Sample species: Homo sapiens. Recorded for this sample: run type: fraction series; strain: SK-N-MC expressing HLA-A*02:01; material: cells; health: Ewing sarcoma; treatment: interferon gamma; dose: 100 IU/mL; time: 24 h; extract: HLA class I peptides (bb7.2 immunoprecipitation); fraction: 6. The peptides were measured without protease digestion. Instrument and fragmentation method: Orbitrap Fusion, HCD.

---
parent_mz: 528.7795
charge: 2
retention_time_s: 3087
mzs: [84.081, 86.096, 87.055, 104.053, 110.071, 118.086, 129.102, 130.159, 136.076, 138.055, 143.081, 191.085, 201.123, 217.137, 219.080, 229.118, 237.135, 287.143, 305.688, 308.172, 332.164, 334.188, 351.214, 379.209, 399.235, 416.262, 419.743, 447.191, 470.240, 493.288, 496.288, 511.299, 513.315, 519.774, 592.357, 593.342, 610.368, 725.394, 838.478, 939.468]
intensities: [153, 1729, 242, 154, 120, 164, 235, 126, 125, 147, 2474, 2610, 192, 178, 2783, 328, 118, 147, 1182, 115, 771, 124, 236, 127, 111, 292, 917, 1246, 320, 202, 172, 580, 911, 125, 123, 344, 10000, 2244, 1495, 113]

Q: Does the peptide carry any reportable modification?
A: No.

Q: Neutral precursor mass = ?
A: 1055.544 Da, calculated as (m/z − 1.00728) × 2.

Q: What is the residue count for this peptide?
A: 10 residues long.

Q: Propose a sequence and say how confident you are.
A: SMIDPPRAAV
Conf.: 0.99

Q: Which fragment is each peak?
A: {"y1 +V": 118.086, "y4 +RAA": 416.262, "y5 +P": 513.315, "y6 +P": 610.368, "y6++": 305.688, "y7 +D": 725.394, "y8 +I": 838.478, "y8++": 419.743, "b2 +SM": 219.080, "b3 +I": 332.164, "b4 +D": 447.191, "b9": 939.468, "b9++": 470.240, "y4-NH3": 399.235, "y5-NH3": 496.288, "y6-NH3": 593.342, "a2": 191.085, "prec-H2O++": 519.774, "internal-AA": 143.081, "internal-ID-CO": 201.123, "internal-ID": 229.118, "internal-PPR": 351.214, "internal-PPRAA": 493.288, "imm. L/I": 86.096, "imm. M": 104.053}

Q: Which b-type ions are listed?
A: b2, b3, b4 and b9.

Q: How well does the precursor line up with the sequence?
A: Error +1.0 ppm vs. calculated m/z 528.7790.